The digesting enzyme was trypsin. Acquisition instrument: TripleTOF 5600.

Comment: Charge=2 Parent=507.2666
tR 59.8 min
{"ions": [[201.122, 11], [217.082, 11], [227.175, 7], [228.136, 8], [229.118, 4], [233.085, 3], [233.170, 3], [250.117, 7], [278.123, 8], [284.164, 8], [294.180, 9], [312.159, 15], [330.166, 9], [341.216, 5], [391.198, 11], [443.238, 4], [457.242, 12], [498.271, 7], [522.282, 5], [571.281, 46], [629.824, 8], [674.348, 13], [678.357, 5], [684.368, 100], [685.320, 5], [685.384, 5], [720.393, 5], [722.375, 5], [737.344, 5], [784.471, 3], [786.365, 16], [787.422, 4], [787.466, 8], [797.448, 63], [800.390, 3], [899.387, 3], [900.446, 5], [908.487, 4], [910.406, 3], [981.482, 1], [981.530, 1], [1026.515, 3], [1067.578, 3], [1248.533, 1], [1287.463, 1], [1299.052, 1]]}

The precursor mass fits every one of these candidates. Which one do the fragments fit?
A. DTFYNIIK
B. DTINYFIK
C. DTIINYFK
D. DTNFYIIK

C
The number of matched b and y ions is 2 for A, 4 for B, 7 for C and 2 for D.

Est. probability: 0.99
Interpreted peaks: y5 at 684.368, y6 at 797.448, y4 at 571.281, b3-H2O at 312.159, y3 at 457.242, INY internal at 391.198, b2 at 217.082, y2 at 294.180, b3 at 330.166, II internal at 227.175, parent-H2O++ at 498.271, IIN internal at 341.216